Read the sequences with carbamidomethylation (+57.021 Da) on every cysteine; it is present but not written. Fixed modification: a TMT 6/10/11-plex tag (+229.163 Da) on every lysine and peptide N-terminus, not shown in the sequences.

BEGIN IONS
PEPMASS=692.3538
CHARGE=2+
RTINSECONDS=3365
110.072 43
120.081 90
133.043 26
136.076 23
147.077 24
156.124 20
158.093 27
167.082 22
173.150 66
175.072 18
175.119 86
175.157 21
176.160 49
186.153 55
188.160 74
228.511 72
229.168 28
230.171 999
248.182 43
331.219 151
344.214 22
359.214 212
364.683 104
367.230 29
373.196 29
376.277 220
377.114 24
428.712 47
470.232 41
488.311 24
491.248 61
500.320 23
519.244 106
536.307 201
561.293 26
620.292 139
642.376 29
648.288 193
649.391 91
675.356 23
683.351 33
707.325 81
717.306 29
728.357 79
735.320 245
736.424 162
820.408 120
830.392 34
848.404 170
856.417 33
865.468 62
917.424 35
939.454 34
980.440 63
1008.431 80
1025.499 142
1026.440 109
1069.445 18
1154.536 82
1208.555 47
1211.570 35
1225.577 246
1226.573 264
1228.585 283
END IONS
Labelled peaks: y1 at 376.28 | y2 at 536.31 | y3 at 649.39 | y4 at 736.42 | y5 at 865.47 | y6 at 1025.50 | b1 at 359.21 | b2 at 519.24 | b3 at 648.29 | b4 at 735.32 | b5 at 848.40 | b6 at 1008.43 | b4-H2O at 717.31 | b5-H2O at 830.39 | a1 at 331.22 | a2 at 491.25 | a3 at 620.29 | a4 at 707.33 | a5 at 820.41 | a6 at 980.44 | p-H2O^2 at 683.35 | int(CES) at 377.11 | Imm-C(cam) at 133.04 | tag ion at 230.17
Sequences that fit: {"ECESLCK": 0.99}
Modified residues: only the fixed ones; Calculated mass: 1382.6940 Da; Precursor error: -0.7 ppm; Backbone bonds with an ion: 6 of 6; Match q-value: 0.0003; Source protein: Transmembrane 9 superfamily member 1 (EMP70, P32802); Residues: 118-124

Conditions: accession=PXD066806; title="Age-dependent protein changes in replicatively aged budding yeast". Sample from Saccharomyces cerevisiae. Recorded for this sample: strain: BY4743 (diploid); material: isolated nuclei. Enzyme used for proteolysis: trypsin. Note that the instrument was Q Exactive.